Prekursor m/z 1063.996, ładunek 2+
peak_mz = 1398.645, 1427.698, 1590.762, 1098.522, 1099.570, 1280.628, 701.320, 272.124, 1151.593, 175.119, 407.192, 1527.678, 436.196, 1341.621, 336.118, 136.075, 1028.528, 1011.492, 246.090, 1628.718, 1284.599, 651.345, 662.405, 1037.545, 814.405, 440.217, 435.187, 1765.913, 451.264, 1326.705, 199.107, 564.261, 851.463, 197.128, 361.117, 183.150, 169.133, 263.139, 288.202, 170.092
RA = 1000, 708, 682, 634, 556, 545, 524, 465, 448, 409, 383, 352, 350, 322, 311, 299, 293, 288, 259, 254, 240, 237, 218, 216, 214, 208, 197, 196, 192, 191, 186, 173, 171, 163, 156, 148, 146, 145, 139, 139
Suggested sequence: VPTSNTEGGWSC[Carbamidomethyl]SLAEYIR
Estimated probability: 99%
Mods: carbamidomethylation on C12 | Chemical formula: C91H139N25O32S | Matched intensity: 38% | Backbone bonds with an ion: 13 of 18 | Neutral mass: 2125.977 Da | Residues the ladder does not order: V1-P2, T3-N5, S13-L14, A15-E16
Ions assigned: y1 = 175.119, y2 = 288.202, y3 = 451.264, y5 = 651.345, y7 = 851.463, y8 = 1011.492, y9 = 1098.522, y10 = 1284.599, y11 = 1341.621, y12 = 1398.645, y13 = 1527.678, y14 = 1628.718, b2 = 197.128, a2 = 169.133, imm(Y) = 136.075

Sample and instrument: The digesting enzyme was trypsin. The spectra were recorded on Orbitrap Fusion Lumos.